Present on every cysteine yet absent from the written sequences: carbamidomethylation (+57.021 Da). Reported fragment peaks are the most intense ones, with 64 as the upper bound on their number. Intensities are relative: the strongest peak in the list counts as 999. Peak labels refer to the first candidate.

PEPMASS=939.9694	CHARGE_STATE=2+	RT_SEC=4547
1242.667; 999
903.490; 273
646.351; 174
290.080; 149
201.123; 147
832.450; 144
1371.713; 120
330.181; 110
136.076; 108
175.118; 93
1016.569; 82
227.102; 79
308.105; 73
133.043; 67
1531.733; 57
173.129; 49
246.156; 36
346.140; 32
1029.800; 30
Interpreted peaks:
175.12: y1 +R
246.16: y2 +A
646.35: y6
832.45: y8 +SV
903.49: y9 +A
1016.57: y10 +I
1242.67: y12 +PE
1371.71: y13 +E
1531.73: y14 +C
201.12: b2 +VT
330.18: b3-H2O
173.13: a2
227.10: EP internal
290.08: CE internal
308.11: FC internal
133.04: Imm-C(cam)
Putative peptide: VTFCEPEIASVGLSE(me)AR, probability 85%
Mods: methylation on E15 | Elemental formula: C81H131N21O28S | Monoisotopic mass: 1877.9193 Da | Matched intensity: 94% | Cleavages seen: 10 of 16 | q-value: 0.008 | Residues the ladder does not order: V1-T2, P6-E7, S10-V11, G12-E15

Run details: Protein digestion was performed with trypsin. Tandem mass spectra were obtained on Q Exactive.